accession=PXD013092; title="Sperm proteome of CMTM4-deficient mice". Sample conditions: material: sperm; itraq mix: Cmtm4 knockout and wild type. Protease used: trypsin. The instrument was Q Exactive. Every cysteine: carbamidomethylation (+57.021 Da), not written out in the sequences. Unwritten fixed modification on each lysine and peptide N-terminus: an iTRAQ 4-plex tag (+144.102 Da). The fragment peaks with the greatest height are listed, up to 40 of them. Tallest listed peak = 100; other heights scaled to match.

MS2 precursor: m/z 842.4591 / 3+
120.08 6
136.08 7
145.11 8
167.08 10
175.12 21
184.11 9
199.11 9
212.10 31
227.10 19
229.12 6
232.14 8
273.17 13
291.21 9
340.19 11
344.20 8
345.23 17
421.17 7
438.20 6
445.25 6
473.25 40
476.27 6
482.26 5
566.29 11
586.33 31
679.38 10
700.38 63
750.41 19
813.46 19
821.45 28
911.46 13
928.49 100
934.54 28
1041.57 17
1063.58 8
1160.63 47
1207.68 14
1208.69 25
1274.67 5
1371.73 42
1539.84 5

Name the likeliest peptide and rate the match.
QAELNIDILPNPELAALYVER, probability 0.99

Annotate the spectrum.
136.08	immonium Y
145.11	cleaved tag
175.12	y_1
184.11	int PN-CO
199.11	int PE-CO
212.10	int PN
227.10	int PE
229.12	int ID
273.17	b_1
340.19	int PEL
344.20	b_2
438.20	int PNPE
445.25	a_3
473.25	b_3
482.26	int PELAA
566.29	y_4
586.33	b_4
679.38	y_5
700.38	b_5
750.41	y_6
813.46	b_6
821.45	y_7
911.46	b_7-NH3
928.49	b_7
934.54	y_8
1041.57	b_8
1063.58	y_9
1160.63	y_10
1274.67	y_11
1371.73	y_12